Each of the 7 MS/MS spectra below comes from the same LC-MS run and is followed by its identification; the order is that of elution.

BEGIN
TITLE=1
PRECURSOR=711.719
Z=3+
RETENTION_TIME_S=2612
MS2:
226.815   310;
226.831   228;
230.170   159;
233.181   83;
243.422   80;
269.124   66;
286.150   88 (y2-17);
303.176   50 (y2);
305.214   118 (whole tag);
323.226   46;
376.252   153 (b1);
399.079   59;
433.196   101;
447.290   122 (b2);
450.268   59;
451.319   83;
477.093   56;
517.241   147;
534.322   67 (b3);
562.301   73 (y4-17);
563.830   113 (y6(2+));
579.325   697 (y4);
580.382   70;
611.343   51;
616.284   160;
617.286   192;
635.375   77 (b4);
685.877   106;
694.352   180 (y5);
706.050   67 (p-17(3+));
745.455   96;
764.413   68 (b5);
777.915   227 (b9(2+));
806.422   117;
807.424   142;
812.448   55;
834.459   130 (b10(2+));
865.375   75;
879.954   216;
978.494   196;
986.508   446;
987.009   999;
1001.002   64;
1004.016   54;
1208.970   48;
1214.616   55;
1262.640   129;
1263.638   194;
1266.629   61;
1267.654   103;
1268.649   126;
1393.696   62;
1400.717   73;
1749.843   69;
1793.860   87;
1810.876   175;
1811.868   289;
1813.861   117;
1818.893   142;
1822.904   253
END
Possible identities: {"[TMTpro]-AASTENEK[TMTpro]DLYQR": 0.99}
Modifications: a TMTpro tag on the N-terminus and a TMTpro tag on K8
Calculated monoisotopic mass: 2132.1359 Da
Intensity explained: 26%
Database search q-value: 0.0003

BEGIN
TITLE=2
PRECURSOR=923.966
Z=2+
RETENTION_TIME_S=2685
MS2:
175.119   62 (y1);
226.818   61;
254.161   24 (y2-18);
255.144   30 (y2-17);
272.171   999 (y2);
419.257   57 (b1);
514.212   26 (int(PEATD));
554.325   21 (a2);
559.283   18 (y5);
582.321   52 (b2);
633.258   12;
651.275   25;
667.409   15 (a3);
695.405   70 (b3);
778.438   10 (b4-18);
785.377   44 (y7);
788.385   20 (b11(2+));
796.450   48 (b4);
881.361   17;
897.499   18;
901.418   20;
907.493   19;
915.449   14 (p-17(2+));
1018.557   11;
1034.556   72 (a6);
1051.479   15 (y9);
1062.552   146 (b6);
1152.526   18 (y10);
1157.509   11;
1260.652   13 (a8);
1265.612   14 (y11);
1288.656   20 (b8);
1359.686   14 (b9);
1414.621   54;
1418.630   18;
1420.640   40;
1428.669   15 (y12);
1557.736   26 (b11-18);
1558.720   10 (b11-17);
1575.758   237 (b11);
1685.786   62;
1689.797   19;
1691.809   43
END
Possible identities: {"[TMTpro]-NYLTEHPEATDPR": 0.99}
Modifications: a TMTpro tag on the N-terminus
Calculated monoisotopic mass: 1845.9182 Da
Intensity explained: 83%
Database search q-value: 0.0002

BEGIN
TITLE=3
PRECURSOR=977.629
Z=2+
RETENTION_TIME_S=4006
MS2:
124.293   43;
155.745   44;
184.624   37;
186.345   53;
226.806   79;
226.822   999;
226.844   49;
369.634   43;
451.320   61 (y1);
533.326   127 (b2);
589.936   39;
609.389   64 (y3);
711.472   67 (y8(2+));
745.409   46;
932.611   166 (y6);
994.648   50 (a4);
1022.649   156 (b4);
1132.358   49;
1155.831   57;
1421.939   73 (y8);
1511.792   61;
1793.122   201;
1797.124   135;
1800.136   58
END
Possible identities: {"[TMTpro]-LDGK[TMTpro]PLLTGK[TMTpro]": 0.90}
Modifications: a TMTpro tag on the N-terminus, a TMTpro tag on K4 and a TMTpro tag on K10
Calculated monoisotopic mass: 1953.2444 Da
Intensity explained: 28%
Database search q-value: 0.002

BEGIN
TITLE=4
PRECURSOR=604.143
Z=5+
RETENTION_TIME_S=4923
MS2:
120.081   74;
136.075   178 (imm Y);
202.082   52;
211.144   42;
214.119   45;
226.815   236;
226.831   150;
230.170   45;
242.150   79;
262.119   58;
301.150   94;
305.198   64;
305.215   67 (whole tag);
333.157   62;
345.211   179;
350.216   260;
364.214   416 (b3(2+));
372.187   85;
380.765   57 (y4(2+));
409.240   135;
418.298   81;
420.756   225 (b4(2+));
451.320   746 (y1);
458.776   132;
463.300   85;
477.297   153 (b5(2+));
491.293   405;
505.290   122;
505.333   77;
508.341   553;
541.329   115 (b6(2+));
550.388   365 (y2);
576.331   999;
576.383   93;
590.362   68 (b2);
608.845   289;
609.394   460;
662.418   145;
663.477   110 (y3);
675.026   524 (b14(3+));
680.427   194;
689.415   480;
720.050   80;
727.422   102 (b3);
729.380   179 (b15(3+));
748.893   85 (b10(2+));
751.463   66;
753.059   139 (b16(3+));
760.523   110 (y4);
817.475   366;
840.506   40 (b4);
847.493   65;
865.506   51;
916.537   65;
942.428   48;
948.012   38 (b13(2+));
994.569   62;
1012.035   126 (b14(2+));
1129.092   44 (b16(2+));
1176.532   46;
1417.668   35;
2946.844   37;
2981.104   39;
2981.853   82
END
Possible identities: {"[TMTpro]-VWHILQGDQDLREQYAPLVK[TMTpro]": 0.95, "[TMTpro]-WVHILQGDQDLREQYAPLVK[TMTpro]": 0.05}
Modifications: a TMTpro tag on the N-terminus and a TMTpro tag on K20
Calculated monoisotopic mass: 3015.6791 Da
Intensity explained: 36%
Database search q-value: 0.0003
Looks chimeric with: [TMTpro]-EAAIQVSNVAIFNAATGK[TMTpro] (4+, m/z 603.85): b2 = 505.290; y2 = 508.341; b3 = 576.331; y4 = 680.427; b4 = 689.415; y5 = 751.463; b5 = 817.475; y6 = 865.506; b6 = 916.537

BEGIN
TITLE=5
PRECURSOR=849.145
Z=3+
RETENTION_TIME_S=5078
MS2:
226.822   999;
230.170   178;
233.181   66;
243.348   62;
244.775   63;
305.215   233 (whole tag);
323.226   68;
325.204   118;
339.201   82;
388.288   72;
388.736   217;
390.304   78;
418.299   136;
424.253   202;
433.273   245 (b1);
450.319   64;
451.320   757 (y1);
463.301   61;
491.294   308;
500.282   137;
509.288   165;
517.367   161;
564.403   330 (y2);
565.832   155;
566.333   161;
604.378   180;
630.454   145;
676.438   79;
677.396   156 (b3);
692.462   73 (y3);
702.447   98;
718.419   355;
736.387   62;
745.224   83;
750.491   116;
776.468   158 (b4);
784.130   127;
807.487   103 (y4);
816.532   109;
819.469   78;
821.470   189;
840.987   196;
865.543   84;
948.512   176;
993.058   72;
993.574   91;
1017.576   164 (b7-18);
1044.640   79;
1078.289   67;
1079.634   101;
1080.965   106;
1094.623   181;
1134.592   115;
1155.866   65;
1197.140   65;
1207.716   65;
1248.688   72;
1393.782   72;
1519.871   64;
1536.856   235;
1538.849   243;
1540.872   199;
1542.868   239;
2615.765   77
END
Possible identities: {"[TMTpro]-QPFVASTLLGATTM[Oxidation]DQLK[TMTpro]": 0.90}
Modifications: a TMTpro tag on the N-terminus, oxidation on M14 and a TMTpro tag on K18
Calculated monoisotopic mass: 2544.4119 Da
Intensity explained: 22%
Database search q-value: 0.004

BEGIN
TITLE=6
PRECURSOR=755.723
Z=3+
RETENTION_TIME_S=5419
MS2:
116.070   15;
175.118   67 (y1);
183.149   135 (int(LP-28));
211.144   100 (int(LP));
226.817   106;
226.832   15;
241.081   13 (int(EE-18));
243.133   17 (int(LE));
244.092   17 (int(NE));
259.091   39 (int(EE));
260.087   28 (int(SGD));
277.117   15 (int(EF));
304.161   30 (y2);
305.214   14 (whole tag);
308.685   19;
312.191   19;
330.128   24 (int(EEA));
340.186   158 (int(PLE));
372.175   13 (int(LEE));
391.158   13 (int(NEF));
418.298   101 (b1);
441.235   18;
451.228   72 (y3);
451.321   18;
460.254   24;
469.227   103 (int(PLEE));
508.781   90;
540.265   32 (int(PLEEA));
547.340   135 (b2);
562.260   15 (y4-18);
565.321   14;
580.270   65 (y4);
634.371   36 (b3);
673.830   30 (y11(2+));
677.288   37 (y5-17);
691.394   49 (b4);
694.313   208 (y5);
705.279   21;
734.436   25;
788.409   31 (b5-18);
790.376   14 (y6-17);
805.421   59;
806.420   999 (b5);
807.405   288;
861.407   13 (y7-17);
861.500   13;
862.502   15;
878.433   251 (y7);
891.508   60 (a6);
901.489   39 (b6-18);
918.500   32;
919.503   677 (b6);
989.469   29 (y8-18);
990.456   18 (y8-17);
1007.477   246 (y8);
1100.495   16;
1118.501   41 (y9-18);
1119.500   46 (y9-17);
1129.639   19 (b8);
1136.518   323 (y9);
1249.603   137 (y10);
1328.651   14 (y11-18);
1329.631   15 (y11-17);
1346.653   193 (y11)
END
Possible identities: {"[TMTpro]-LESGDLPLEEALNEFER": 0.99}
Modifications: a TMTpro tag on the N-terminus
Calculated monoisotopic mass: 2264.1497 Da
Intensity explained: 85%
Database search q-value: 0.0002

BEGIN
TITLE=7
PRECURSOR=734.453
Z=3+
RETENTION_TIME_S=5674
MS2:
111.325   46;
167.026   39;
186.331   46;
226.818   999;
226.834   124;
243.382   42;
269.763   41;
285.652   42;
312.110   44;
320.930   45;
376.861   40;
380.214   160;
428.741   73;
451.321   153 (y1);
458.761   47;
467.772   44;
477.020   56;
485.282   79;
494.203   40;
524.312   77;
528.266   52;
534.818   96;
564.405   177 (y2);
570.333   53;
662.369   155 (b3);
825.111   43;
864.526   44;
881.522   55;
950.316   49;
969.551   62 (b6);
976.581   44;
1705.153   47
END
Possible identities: {"[TMTpro]-EDLPPLVALTANVLK[TMTpro]": 0.90}
Modifications: a TMTpro tag on the N-terminus and a TMTpro tag on K15
Calculated monoisotopic mass: 2200.3328 Da
Intensity explained: 18%
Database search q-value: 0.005

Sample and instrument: Enzyme used for proteolysis: trypsin. Analysis was carried out on Orbitrap Fusion Lumos.